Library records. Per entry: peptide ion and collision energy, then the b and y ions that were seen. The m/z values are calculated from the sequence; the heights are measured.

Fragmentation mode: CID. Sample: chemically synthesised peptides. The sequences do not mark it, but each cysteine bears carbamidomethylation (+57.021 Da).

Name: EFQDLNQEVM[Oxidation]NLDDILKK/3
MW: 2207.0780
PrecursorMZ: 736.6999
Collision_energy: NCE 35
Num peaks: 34
251.192 2 y(4)^2
275.208 4 y(2)
277.118 11 b(2)
308.705 7 y(5)^2
366.219 4 y(6)^2
388.292 44 y(3)
405.177 9 b(3)
422.761 3 y(7)^2
479.782 26 y(8)^2
501.376 24 y(4)
520.204 18 b(4)
553.300 73 y(9)^2
602.834 73 y(10)^2
616.403 70 y(5)
633.288 58 b(5)
667.355 95 y(11)^2
731.385 1 y(12)^2
731.430 1 y(6)
747.331 10 b(6)
788.406 999 y(13)^2
844.948 287 y(14)^2
875.389 35 b(7)
902.461 761 y(15)^2
958.557 91 y(8)
966.491 180 y(16)^2
1004.432 15 b(8)
1031.494 7 b(17)^2
1103.500 2 b(9)
1105.592 3 y(9)
1250.536 4 b(10)
1364.579 1 b(11)
1461.762 2 y(12)
1477.663 1 b(12)
1803.916 1 y(15)

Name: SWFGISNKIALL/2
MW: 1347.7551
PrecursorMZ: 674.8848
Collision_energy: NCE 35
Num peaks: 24
245.186 101 y(2)
274.119 40 b(2)
316.223 28 y(3)
421.187 25 b(3)
429.307 16 y(4)
464.795 1 y(9)^2
478.208 17 b(4)
517.277 15 b(9)^2
538.329 53 y(10)^2
552.795 359 b(10)^2
557.402 19 y(5)
591.293 154 b(5)
609.338 999 b(11)^2
631.369 4 y(11)^2
678.325 1 b(6)
758.477 137 y(7)
792.367 8 b(7)
871.561 24 y(8)
920.462 37 b(8)
928.583 48 y(9)
1033.547 128 b(9)
1075.651 55 y(10)
1104.584 470 b(10)
1217.668 50 b(11)

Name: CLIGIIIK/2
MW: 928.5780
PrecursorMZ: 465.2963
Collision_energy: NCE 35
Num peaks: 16
147.113 20 y(1)
260.197 31 y(2)
272.197 1 y(5)^2
274.122 321 b(2)
328.739 23 y(6)^2
373.281 115 y(3)
385.281 2 y(7)^2
387.206 213 b(3)
444.228 21 b(4)
486.365 24 y(4)
543.386 547 y(5)
557.312 45 b(5)
656.471 999 y(6)
670.396 48 b(6)
769.555 22 y(7)
783.480 46 b(7)

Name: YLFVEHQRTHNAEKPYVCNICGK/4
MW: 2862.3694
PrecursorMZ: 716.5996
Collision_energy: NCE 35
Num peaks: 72
204.134 4 y(2)
239.128 8 y(4)^2
277.155 103 b(2)
296.150 2 y(5)^2
358.522 4 b(8)^3
364.165 57 y(3)
376.165 17 y(6)^2
392.205 8 b(9)^3
395.200 12 b(6)^2
413.539 9 y(10)^3
424.223 61 b(3)
437.891 23 b(10)^3
456.553 29 y(11)^3
459.229 15 b(7)^2
475.906 4 b(11)^3
477.249 27 y(4)
480.232 6 y(12)^3
499.585 22 b(12)^3
507.231 2 y(8)^2
518.246 23 y(13)^3
523.292 16 b(4)
537.280 26 b(8)^2
542.599 27 b(13)^3
555.757 99 y(9)^2
585.297 41 b(14)^3
587.804 48 b(9)^2
591.292 43 y(5)
597.615 31 y(15)^3
617.648 40 b(15)^3
619.805 45 y(10)^2
649.649 81 y(16)^3
652.334 71 b(5)
656.333 69 b(10)^2
684.326 129 y(11)^2
692.335 294 y(17)^3
705.025 161 b(17)^3
719.844 9 y(12)^2
738.021 328 y(18)^3
751.323 148 y(6)
758.369 47 b(18)^3
776.866 91 y(13)^2
781.036 464 y(19)^3
789.393 65 b(6)
796.383 45 b(19)^3
814.058 455 y(20)^3
834.078 25 b(20)^3
845.395 51 y(14)^2
850.391 96 y(7)
863.081 999 y(21)^3
877.442 145 b(14)^2
887.421 24 b(21)^3
895.919 56 y(15)^2
917.452 29 b(7)
973.970 26 y(16)^2
1007.500 16 b(16)^2
1013.454 43 y(8)
1057.034 7 b(17)^2
1073.553 16 b(8)
1106.529 12 y(18)^2
1110.507 172 y(9)
1137.050 10 b(18)^2
1174.600 10 b(9)
1194.071 19 b(19)^2
1220.584 8 y(20)^2
1238.602 15 y(10)
1311.659 3 b(10)
1330.628 1 b(21)^2
1350.660 7 y(22)^2
1367.645 4 y(11)
1438.682 5 y(12)
1496.739 1 b(12)
1625.782 1 b(13)

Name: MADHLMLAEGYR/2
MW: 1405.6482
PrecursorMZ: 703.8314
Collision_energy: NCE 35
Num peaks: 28
203.085 3 b(2)
318.112 16 b(3)
338.182 18 y(2)
350.151 4 b(6)^2
395.204 227 y(3)
420.208 7 y(7)^2
442.212 5 b(8)^2
455.171 135 b(4)
476.750 8 y(8)^2
524.246 147 y(4)
535.244 3 b(10)^2
545.279 398 y(9)^2
568.255 468 b(5)
595.283 351 y(5)
602.793 215 y(10)^2
638.311 66 y(11)^2
699.295 9 b(6)
708.367 109 y(6)
812.379 225 b(7)
839.408 999 y(7)
883.416 116 b(8)
952.492 562 y(8)
1012.459 145 b(9)
1069.480 28 b(10)
1089.551 68 y(9)
1204.578 50 y(10)
1232.544 45 b(11)
1275.615 20 y(11)

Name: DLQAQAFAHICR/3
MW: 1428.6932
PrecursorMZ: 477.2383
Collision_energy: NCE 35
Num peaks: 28
168.078 1 y(2)^2
175.119 17 y(1)
229.118 215 b(2)
293.150 12 y(4)^2
328.668 46 y(5)^2
335.150 8 y(2)
357.177 119 b(3)
402.203 137 y(6)^2
428.214 70 b(4)
437.721 162 y(7)^2
448.234 9 y(3)
491.741 2 b(9)^2
501.751 167 y(8)^2
537.269 834 y(9)^2
548.283 1 b(10)^2
556.273 21 b(5)
585.293 9 y(4)
601.298 999 y(10)^2
627.310 32 b(6)
628.298 14 b(11)^2
656.330 7 y(5)
774.378 5 b(7)
803.398 5 y(6)
845.415 2 b(8)
874.435 4 y(7)
982.474 1 b(9)
1002.494 1 y(8)
1073.531 1 y(9)

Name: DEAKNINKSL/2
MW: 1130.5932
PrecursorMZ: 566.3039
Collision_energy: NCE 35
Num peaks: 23
219.134 178 y(2)
245.077 214 b(2)
316.114 82 b(3)
336.172 5 b(6)^2
347.229 107 y(3)
393.193 18 b(7)^2
408.751 58 y(7)^2
444.209 705 b(4)
444.269 705 y(8)^2
457.241 109 b(8)^2
461.272 154 y(4)
500.757 839 b(9)^2
508.790 551 y(9)^2
558.252 999 b(5)
574.356 35 y(5)
671.336 223 b(6)
688.399 281 y(6)
785.379 211 b(7)
816.494 104 y(7)
887.531 87 y(8)
913.474 362 b(8)
1000.506 16 b(9)
1016.573 3 y(9)

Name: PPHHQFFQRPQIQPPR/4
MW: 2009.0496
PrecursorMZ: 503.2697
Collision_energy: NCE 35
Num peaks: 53
157.082 7 b(4)^3
166.589 7 b(3)^2
175.119 29 y(1)
185.116 18 y(3)^2
195.113 30 b(2)
235.119 132 b(4)^2
248.791 10 b(6)^3
249.145 10 y(4)^2
272.172 15 y(2)
299.148 274 b(5)^2
331.198 18 y(8)^3
332.172 83 b(3)
340.500 9 b(8)^3
369.224 288 y(3)
372.682 283 b(6)^2
373.884 41 y(9)^3
392.533 19 b(9)^3
418.243 18 y(7)^2
422.907 69 y(10)^3
424.884 72 b(10)^3
446.217 185 b(7)^2
467.571 130 b(11)^3
469.231 283 b(4)
471.930 67 y(11)^3
496.293 85 y(8)^2
497.283 337 y(4)
510.246 26 b(8)^2
514.616 24 y(12)^3
547.951 188 b(13)^3
560.302 918 y(13)^3
560.323 918 y(9)^2
580.302 10 b(14)^3
588.297 30 b(9)^2
597.289 54 b(5)
605.989 345 y(14)^3
610.367 56 y(5)
612.653 18 b(15)^3
633.857 999 y(10)^2
636.823 15 b(10)^2
638.340 461 y(15)^3
700.852 161 b(11)^2
707.391 867 y(11)^2
738.426 18 y(6)
744.358 39 b(6)
757.394 111 b(12)^2
771.420 185 y(12)^2
821.423 9 b(13)^2
835.478 31 y(7)
839.950 141 y(13)^2
869.950 7 b(14)^2
891.426 5 b(7)
908.479 16 y(14)^2
918.476 4 b(15)^2

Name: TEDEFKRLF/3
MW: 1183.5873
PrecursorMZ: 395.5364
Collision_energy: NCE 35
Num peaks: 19
166.086 10 y(1)
218.139 1 y(3)^2
231.098 111 b(2)
279.170 4 y(2)
282.187 8 y(4)^2
346.124 56 b(3)
355.721 531 y(5)^2
420.242 72 y(6)^2
435.271 25 y(3)
475.167 41 b(4)
477.756 999 y(7)^2
510.261 11 b(8)^2
542.277 884 y(8)^2
563.366 14 y(4)
622.235 1 b(5)
710.435 8 y(5)
750.330 1 b(6)
839.477 1 y(6)
954.504 1 y(7)

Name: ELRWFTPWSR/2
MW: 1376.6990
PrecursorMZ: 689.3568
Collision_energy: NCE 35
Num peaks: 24
243.134 5 b(2)
262.151 6 y(2)
323.669 1 y(5)^2
397.203 1 y(6)^2
399.235 39 b(3)
417.219 2 b(6)^2
448.230 7 y(3)
465.745 1 b(7)^2
490.243 2 y(7)^2
545.283 97 y(4)
568.293 37 y(8)^2
585.314 13 b(4)
602.301 40 b(9)^2
624.835 999 y(9)^2
646.331 68 y(5)
732.383 21 b(5)
793.399 71 y(6)
833.430 67 b(6)
930.483 2 b(7)
979.478 140 y(7)
1116.562 30 b(8)
1135.580 4 y(8)
1203.595 37 b(9)
1248.664 2 y(9)

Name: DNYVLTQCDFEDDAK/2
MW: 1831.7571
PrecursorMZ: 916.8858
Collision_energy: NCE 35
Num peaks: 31
333.177 27 y(3)
393.140 361 b(3)
420.175 2 y(7)^2
448.204 99 y(4)
492.209 361 b(4)
500.190 3 y(8)^2
564.219 1 y(9)^2
577.246 171 y(5)
605.293 336 b(5)
614.743 22 y(10)^2
671.285 121 y(11)^2
706.341 142 b(6)
720.819 67 y(12)^2
724.315 85 y(6)
802.351 246 y(13)^2
834.399 120 b(7)
839.342 158 y(7)
859.372 54 y(14)^2
994.430 86 b(8)
999.372 647 y(8)
1109.457 74 b(9)
1127.431 373 y(9)
1228.479 999 y(10)
1256.525 76 b(10)
1341.563 804 y(11)
1385.568 90 b(11)
1440.631 171 y(12)
1500.595 38 b(12)
1603.694 9 y(13)
1615.622 30 b(13)
1686.659 56 b(14)

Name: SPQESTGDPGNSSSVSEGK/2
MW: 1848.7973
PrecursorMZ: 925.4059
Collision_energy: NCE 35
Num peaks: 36
313.151 7 b(3)
333.177 2 y(3)
420.209 45 y(4)
442.193 58 b(4)
476.223 2 y(10)^2
519.277 20 y(5)
524.749 4 y(11)^2
529.225 21 b(5)
582.262 6 y(12)^2
606.309 35 y(6)
610.773 2 y(13)^2
630.273 14 b(6)
687.294 16 b(7)
693.341 50 y(7)
704.813 4 y(15)^2
780.373 74 y(8)
802.321 650 b(8)
833.364 33 y(17)^2
881.890 38 y(18)^2
894.416 38 y(9)
951.438 28 y(10)
956.396 6 b(10)
1048.491 999 y(11)
1070.438 18 b(11)
1157.471 14 b(12)
1163.517 65 y(12)
1220.539 113 y(13)
1244.503 15 b(13)
1321.587 80 y(14)
1331.535 19 b(14)
1408.619 77 y(15)
1430.603 39 b(15)
1517.635 12 b(16)
1537.661 23 y(16)
1646.678 31 b(17)
1703.699 8 b(18)

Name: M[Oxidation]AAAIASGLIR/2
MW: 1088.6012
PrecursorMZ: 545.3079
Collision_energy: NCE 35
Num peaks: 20
175.119 46 y(1)
219.080 273 b(2)
273.174 4 y(5)^2
288.203 76 y(2)
290.117 294 b(3)
361.154 354 b(4)
365.235 9 y(7)^2
401.287 39 y(3)
436.272 17 y(9)^2
458.309 237 y(4)
474.238 463 b(5)
616.378 999 y(6)
632.307 117 b(7)
689.329 18 b(8)
729.462 673 y(7)
800.499 728 y(8)
802.413 79 b(9)
871.536 340 y(9)
915.497 68 b(10)
942.573 26 y(10)